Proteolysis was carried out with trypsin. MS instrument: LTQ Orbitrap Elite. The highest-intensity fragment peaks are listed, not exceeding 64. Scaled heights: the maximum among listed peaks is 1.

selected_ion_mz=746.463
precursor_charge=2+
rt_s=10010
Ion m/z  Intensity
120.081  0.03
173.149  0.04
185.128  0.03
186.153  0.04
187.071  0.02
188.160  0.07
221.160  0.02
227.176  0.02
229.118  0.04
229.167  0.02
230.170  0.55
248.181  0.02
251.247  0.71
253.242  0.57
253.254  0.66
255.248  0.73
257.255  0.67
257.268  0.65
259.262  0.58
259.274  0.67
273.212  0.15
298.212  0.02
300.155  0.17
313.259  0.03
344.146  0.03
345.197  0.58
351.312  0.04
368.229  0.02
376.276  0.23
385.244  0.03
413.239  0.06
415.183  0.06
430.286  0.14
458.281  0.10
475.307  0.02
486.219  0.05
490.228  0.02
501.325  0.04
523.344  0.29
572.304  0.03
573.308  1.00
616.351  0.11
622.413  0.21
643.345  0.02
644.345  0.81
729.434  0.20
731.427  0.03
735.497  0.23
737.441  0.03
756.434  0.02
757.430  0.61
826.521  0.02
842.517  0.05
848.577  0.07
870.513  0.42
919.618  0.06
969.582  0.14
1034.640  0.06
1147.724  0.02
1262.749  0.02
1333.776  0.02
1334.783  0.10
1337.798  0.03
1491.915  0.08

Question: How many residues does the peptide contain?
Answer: 9 residues in total.

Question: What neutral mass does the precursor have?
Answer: First m/z − 1.00728, then × 2: 1490.911 Da.

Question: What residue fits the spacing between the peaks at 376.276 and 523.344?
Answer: The spacing of 147.068 matches phenylalanine (F), whose residue mass is 147.068.

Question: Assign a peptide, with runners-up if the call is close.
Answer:
* (tmt)-DIDAILVFK(tmt) (0.99)

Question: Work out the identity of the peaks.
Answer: y1 +K(tmt) = 376.276, y2 +F = 523.344, y3 +V = 622.413, y4 +L = 735.497, y5 +I = 848.577, y6 +A = 919.618, y7 +D = 1034.640, y8 +I = 1147.724, b1 +(tmt)-D = 345.197, b2 +I = 458.281, b3 +D = 573.308, b4 +A = 644.345, b5 +I = 757.430, b6 +L = 870.513, b7 +V = 969.582, a2 = 430.286, a4 = 616.351, a5 = 729.434, a6 = 842.517, precursor = 1491.915, int AIL = 298.212, int IDA = 300.155, int IDAI = 413.239, immonium F = 120.081, cleaved tag = 230.170